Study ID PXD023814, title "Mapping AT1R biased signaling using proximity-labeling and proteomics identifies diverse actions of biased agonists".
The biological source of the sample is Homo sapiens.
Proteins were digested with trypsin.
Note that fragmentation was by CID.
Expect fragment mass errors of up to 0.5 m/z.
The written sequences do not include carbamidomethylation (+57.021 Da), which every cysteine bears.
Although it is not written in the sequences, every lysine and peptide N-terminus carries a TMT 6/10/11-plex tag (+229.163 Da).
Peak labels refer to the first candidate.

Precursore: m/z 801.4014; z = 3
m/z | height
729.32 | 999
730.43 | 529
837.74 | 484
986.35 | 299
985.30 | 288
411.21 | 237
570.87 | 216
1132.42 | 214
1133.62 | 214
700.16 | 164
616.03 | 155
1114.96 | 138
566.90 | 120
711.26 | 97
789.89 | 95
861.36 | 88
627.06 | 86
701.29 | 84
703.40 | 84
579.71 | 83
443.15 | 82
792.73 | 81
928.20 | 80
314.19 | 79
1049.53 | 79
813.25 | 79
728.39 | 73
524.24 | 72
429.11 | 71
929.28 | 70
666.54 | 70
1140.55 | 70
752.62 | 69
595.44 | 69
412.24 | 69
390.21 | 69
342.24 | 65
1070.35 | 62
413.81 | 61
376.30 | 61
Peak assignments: y3 443.15, y5 700.16, y6 813.25, y7 928.20, y8 985.30, y9 1132.42, y9++ 566.90, y11++ 666.54, y14++ 837.74, b1 390.21, b3 616.03, b4 729.32, b7 1070.35, b17++ 1114.96, b4-H2O 711.26, y5 M+1 701.29, b4 M+1 730.43
What it could be:
#1 CPELPPFSLFGDLEQHMR | 99%
Molecular formula: C105[13C]4H165N26[15N]O30S2; Matched intensity: 61%; Cleavages seen: 11 of 17; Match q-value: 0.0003; Source protein: E3 ubiquitin-protein ligase ZNF598 (ZNF598, Q86UK7); Measured neutral mass: 2401.182 Da